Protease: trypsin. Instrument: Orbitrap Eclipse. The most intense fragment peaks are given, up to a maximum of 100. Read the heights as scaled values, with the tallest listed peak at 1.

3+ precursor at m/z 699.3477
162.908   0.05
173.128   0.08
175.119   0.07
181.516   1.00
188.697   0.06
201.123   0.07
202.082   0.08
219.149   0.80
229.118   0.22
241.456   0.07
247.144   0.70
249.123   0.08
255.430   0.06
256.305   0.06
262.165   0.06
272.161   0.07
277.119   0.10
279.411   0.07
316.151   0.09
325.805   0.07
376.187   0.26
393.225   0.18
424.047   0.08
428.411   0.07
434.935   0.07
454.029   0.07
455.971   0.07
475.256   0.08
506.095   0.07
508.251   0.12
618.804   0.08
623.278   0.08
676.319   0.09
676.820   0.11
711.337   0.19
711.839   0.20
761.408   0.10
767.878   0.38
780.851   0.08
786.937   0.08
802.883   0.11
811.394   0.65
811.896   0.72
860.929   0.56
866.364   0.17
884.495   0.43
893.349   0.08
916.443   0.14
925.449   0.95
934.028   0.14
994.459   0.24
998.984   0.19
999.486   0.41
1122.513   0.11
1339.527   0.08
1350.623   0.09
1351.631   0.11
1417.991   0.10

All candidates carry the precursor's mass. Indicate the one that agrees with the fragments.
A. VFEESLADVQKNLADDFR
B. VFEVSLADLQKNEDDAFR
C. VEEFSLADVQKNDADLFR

B, which is VFEVSLADLQKNEDDAFR. Matched b and y fragment ions: 7 for A, 17 for B and 3 for C.

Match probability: 99%
Peak annotations: {"173.13": "SL-CO internal", "175.12": "y1", "201.12": "SL internal", "219.15": "a2", "229.12": "EV internal", "247.14": "b2", "249.12": "FE-CO internal", "272.16": "SLA internal", "277.12": "FE internal", "316.15": "EVS internal", "376.19": "b3", "393.23": "y3", "475.26": "b4", "508.25": "y4", "623.28": "y5", "711.34": "y12²⁺", "711.84": "y12²⁺ iso1", "767.88": "y13²⁺", "802.88": "y14-NH3²⁺", "811.39": "y14²⁺", "811.90": "y14²⁺ iso1", "860.93": "y15²⁺", "866.36": "y7", "916.44": "y16-H2O²⁺", "925.45": "y16²⁺", "994.46": "y8", "998.98": "y17²⁺", "999.49": "y17²⁺ iso1", "1122.51": "y9", "1350.62": "y11", "1351.63": "y11 iso1"}